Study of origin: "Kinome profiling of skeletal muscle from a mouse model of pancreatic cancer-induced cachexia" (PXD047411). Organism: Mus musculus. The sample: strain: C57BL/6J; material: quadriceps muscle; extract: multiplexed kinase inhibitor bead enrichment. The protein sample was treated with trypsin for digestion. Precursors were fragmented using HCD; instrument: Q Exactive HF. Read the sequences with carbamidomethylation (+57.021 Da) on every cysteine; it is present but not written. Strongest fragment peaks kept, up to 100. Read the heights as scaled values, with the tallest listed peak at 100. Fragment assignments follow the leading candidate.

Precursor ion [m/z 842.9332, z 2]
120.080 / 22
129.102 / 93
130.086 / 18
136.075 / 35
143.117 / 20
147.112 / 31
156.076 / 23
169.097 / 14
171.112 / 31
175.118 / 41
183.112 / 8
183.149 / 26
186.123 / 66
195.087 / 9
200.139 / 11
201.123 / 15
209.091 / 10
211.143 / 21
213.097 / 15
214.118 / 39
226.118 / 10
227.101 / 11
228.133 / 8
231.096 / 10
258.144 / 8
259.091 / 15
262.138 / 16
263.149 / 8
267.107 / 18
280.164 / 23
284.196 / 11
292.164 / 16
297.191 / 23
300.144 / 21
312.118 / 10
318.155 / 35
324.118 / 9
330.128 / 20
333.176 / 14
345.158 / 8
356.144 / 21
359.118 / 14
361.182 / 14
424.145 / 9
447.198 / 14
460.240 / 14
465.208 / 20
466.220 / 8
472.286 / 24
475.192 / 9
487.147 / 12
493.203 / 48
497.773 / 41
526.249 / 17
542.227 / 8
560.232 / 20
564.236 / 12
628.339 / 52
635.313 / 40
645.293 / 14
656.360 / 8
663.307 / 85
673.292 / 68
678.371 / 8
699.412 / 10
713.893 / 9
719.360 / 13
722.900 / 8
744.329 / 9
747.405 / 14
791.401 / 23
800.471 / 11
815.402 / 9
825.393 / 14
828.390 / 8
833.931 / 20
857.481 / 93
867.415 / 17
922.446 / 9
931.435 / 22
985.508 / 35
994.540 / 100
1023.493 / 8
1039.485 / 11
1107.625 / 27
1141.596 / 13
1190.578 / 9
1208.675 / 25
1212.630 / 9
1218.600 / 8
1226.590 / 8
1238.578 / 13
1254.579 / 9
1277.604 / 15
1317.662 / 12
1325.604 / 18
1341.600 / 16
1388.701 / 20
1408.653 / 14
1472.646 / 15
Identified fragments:
120.080  immonium F
175.118  y1
231.096  a2
259.091  b2
312.118  b3-H2O
330.128  b3
472.286  y4
497.773  y9 2+
560.232  b5-H2O
678.371  y12 2+
699.412  y6
713.893  y13 2+
828.390  b7
833.931  parent-H2O 2+
857.481  y8
994.540  y9
1107.625  y10
1208.675  y11
Proposed sequence: EEAFTIHGTNLPVTR
P(correct): 0.99
Modifications: none
Calculated mass: 1683.8580 Da
Precursor error: -3.7 ppm
Matched intensity: 24%
Backbone bonds with an ion: 9 of 14
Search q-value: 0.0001
Protein: Laminin subunit alpha-2 (Lama2, Q60675)
Protein positions: 653-667
Organism: Mus musculus